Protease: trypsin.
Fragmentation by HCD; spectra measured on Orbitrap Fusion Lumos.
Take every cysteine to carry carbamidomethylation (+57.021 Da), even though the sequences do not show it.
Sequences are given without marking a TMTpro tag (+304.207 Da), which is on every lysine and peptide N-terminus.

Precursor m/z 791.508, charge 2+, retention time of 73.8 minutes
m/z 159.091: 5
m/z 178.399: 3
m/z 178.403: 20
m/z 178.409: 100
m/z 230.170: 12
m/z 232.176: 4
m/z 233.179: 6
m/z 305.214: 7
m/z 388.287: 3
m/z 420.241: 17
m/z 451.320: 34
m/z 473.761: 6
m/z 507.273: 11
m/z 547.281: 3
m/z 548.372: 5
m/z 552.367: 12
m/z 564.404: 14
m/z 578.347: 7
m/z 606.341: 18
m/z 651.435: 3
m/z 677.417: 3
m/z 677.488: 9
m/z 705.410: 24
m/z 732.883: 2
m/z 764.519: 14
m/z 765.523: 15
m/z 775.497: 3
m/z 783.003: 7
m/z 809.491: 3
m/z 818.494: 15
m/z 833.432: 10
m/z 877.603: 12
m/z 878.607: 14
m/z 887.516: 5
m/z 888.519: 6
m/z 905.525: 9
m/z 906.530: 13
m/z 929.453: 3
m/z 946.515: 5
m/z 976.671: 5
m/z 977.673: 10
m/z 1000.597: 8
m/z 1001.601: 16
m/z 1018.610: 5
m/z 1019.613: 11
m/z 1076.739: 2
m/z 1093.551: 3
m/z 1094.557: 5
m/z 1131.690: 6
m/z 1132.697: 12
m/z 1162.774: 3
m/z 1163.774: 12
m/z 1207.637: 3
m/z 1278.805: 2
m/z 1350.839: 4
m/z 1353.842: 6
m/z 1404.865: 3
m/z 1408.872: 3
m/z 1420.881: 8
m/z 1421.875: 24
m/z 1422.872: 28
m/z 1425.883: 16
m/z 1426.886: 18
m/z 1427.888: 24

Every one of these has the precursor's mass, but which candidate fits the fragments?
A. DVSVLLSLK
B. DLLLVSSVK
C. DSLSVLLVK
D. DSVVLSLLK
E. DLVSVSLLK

Option D: DSVVLSLLK.

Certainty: 99%
What each peak is: cleaved tag 305.214; b1 420.241; y1 451.320; b2 507.273; y2 564.404; a3 578.347; b3 606.341; a4 677.417; y3 677.488; b4 705.410; y4 764.519; b5 818.494; y5 877.603; b6-H2O 887.516; b6 905.525; y6 976.671; b7-H2O 1000.597; b7 1018.610; b8 1131.690; y8 1162.774